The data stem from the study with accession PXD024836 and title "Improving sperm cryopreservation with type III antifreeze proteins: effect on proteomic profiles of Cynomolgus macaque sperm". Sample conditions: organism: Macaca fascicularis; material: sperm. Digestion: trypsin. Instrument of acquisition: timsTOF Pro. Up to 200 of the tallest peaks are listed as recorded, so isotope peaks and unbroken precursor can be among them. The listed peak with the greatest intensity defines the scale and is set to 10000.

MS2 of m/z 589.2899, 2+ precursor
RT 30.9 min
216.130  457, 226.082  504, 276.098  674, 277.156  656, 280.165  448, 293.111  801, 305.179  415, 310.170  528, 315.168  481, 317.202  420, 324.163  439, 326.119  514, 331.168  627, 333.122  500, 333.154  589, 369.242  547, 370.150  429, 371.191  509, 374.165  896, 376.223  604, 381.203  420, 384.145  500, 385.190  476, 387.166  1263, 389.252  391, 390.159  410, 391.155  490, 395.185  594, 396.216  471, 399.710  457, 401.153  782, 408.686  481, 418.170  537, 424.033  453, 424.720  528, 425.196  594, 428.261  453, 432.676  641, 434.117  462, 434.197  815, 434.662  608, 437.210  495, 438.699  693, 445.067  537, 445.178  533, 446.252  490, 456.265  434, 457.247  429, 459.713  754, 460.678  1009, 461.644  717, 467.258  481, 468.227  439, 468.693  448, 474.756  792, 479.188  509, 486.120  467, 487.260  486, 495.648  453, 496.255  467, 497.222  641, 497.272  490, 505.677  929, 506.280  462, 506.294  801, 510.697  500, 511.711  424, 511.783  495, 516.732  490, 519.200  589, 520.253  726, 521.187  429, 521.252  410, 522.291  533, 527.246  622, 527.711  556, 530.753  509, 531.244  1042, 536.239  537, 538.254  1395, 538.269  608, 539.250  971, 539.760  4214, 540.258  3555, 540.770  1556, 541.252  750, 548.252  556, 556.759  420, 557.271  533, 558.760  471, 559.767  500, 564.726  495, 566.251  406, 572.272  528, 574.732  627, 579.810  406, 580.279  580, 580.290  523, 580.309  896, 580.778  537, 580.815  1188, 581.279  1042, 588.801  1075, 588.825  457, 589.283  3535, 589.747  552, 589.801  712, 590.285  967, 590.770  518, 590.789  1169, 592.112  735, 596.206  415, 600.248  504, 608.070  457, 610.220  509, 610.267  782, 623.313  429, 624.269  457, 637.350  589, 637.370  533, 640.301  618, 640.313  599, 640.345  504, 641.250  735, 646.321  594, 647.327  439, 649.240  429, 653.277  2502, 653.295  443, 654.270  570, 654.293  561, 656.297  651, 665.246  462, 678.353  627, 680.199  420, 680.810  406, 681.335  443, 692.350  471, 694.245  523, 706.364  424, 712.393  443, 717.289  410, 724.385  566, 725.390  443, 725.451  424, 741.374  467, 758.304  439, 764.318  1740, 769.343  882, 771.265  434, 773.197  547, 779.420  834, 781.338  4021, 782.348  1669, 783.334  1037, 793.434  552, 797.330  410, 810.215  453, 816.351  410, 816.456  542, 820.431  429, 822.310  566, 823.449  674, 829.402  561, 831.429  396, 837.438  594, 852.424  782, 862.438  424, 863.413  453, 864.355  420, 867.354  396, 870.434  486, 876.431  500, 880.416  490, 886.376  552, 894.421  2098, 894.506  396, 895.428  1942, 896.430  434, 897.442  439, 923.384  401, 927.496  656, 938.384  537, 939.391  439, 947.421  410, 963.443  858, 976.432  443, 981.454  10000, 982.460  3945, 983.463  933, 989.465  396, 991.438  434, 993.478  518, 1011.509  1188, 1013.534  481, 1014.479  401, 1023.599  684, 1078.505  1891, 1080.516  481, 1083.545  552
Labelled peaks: y3 +FDR = 437.21 | y4 +T = 538.25 | y5 +D = 653.28 | y6 +Q = 781.34 | y7 +L = 894.42 | y8 +S = 981.45 | y9 +P = 1078.51 | y9++ = 539.76 | b7 = 741.37 | y6-NH3 = 764.32 | y8-H2O = 963.44 | y9-H2O++ = 530.75 | y9-NH3++ = 531.24 | b8-H2O = 870.43 | precursor-H2O++ = 580.29 | int PSLQD = 541.25 | y9++ isotope = 540.26 | y6 isotope = 782.35 | y7 isotope = 895.43 | y7 2nd isotope = 896.43 | y8 isotope = 982.46 | y8 2nd isotope = 983.46
Peptide call: VPSLQDTFDR (very high)
Theoretical neutral mass: 1176.5775 Da
Error: -10.4 ppm
Explained intensity: 30%
Bond coverage: 7 of 9
Neutral mass: 1176.565 Da